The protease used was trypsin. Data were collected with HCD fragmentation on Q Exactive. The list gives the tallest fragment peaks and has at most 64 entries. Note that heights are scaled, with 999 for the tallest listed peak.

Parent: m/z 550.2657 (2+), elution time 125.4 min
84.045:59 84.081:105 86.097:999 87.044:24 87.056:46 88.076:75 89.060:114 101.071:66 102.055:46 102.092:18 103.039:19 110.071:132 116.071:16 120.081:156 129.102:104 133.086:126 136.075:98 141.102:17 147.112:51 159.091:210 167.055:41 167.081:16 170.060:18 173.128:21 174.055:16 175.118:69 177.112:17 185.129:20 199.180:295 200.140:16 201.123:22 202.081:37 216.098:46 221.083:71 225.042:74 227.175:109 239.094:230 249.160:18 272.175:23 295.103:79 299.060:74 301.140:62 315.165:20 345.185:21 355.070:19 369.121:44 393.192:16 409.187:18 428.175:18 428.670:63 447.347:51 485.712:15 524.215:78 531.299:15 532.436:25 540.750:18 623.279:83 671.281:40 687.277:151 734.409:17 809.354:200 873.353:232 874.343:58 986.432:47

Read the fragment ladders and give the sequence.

The neutral mass is 1098.517 Da for the 2+ precursor at m/z 550.2657.

We read the y series from the C-terminus, starting from water plus a proton (19.018):
y1 175.118: +156.100 = R
y3 409.187: +234.069 = a gap consistent with C + M, or M(+15.99) + S
y4 524.215: +115.028 = D
y5 687.277: +163.062 = Y
y6 873.353: +186.076 = W
y7 986.432: +113.079 = L/I
Delta mass, final y ion to intact peptide (MH+): 113.09 = L/I

Sequence with mass gaps: LLWYD[gap 234.069]R. Read L as L or I.

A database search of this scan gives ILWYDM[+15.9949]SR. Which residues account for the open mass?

M[+15.9949]S accounts for the 234.069 gap (calc. 234.067).
Peptide mass: 1098.517 Da (calculated).

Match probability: 0.99
Identified fragments: 86.097 L/I immonium; 136.075 Y immonium; 159.091 W immonium; 175.118 y1; 199.180 a2; 227.175 b2; 345.185 y3-CH4SO; 409.187 y3; 428.175 y6-H2O++; 428.670 y6-NH3++; 524.215 y4; 623.279 y5-CH4SO; 687.277 y5; 809.354 y6-CH4SO; 873.353 y6; 986.432 y7